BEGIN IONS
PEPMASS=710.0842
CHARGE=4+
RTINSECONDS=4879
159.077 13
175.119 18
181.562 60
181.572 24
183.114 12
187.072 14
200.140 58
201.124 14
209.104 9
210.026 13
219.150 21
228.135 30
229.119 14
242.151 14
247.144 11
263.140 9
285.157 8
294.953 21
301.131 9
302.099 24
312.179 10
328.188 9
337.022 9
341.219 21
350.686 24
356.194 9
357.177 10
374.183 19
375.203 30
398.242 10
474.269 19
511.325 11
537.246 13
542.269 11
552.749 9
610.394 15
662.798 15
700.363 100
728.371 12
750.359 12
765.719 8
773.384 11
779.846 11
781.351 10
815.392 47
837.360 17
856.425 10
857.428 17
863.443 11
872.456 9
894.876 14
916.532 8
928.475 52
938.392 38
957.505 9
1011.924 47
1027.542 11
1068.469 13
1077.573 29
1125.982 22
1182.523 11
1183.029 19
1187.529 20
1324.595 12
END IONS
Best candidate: NLFVIDIFSDDAYHSQEDSVTEHR
Match probability: 99%
Modifications: none; Calculated mass: 2836.2940 Da; Precursor error: +4.8 ppm; Matched intensity: 38%; Cleavages seen: 16 of 23; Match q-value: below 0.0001; Protein: Phosphomevalonate kinase (ERG8, P24521); Organism: Saccharomyces cerevisiae; Observed mass: 2836.308 Da; Order not shown by the fragments: N1-L2, A12-Y13, S15-D18, S19-V20, T21-E22
Identified fragments: {"y1+": 175.119, "y2+": 312.179, "y4+": 542.269, "y6+": 728.371, "y10+": 1187.529, "y11+": 1324.595, "y11++": 662.798, "y13++": 779.846, "y14++": 837.360, "y15++": 894.876, "y16++": 938.392, "y17++": 1011.924, "y18++": 1068.469, "y19++": 1125.982, "y20++": 1182.523, "b2+": 228.135, "b3+": 375.203, "b4+": 474.269, "a2+": 200.140, "DDA internal": 302.099, "VID internal": 328.188, "y20++ M+1": 1183.029}

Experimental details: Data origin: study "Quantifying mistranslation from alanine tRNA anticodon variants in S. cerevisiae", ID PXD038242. The sample analysed here came from Saccharomyces cerevisiae. The sample: material: cells; medium: medium lacking leucine and uracil. Proteolytic enzyme: trypsin. MS/MS on Orbitrap Eclipse, fragmentation by HCD.